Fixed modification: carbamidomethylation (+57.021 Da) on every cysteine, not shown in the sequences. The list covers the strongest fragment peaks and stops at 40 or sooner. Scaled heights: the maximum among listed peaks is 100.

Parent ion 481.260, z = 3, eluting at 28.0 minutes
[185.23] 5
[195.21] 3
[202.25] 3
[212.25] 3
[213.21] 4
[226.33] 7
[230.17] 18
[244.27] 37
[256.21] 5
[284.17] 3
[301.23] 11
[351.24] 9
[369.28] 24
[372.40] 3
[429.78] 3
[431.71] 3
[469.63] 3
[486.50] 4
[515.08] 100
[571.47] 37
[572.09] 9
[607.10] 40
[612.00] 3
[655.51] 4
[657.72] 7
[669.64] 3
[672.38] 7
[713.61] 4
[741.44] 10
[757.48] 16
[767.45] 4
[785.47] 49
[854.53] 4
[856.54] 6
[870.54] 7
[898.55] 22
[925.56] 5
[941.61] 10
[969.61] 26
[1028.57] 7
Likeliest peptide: DNAIGLDRETIPK, almost certain, 99%
Modifications: none
Chemical formula: C61H104N18O22
Backbone bonds with an ion: 7 of 12
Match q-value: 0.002
Neutral mass: 1440.758 Da
Residues the ladder does not order: D1-N2, R8-I11, P12-K13
Fragment assignments:
[185.23] 5 unassigned
[195.21] 3 unassigned
[202.25] 3 a2
[212.25] 3 b2-H2O
[213.21] 4 b2-NH3
[226.33] 7 y2-H2O
[230.17] 18 b2
[244.27] 37 y2
[256.21] 5 unassigned
[284.17] 3 unassigned
[301.23] 11 b3
[351.24] 9 unassigned
[369.28] 24 unassigned
[372.40] 3 y6++
[429.78] 3 y7++
[431.71] 3 unassigned
[469.63] 3 unassigned
[486.50] 4 y8++
[515.08] 100 y9++
[571.47] 37 y10++
[572.09] 9 unassigned
[607.10] 40 y11++
[612.00] 3 unassigned
[655.51] 4 unassigned
[657.72] 7 unassigned
[669.64] 3 unassigned
[672.38] 7 unassigned
[713.61] 4 unassigned
[741.44] 10 unassigned
[757.48] 16 unassigned
[767.45] 4 unassigned
[785.47] 49 unassigned
[854.53] 4 unassigned
[856.54] 6 unassigned
[870.54] 7 unassigned
[898.55] 22 unassigned
[925.56] 5 unassigned
[941.61] 10 unassigned
[969.61] 26 unassigned
[1028.57] 7 y9

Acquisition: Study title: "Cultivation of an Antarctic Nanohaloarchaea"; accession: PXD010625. Recorded for this sample: run type: fraction series; organism: Candidatus Nanohaloarchaeum antarcticus with Halorubrum lacusprofundi (enrichment co-culture); material: cells (whole cell protein extract); extract: SDS-PAGE gel slice, in-gel trypsin digest; fraction: gel slice 52-95 kDa. Protease used: trypsin. Instrument of acquisition: Orbitrap Fusion Lumos. Fragments were measured at unit resolution, so match them within 0.5 m/z.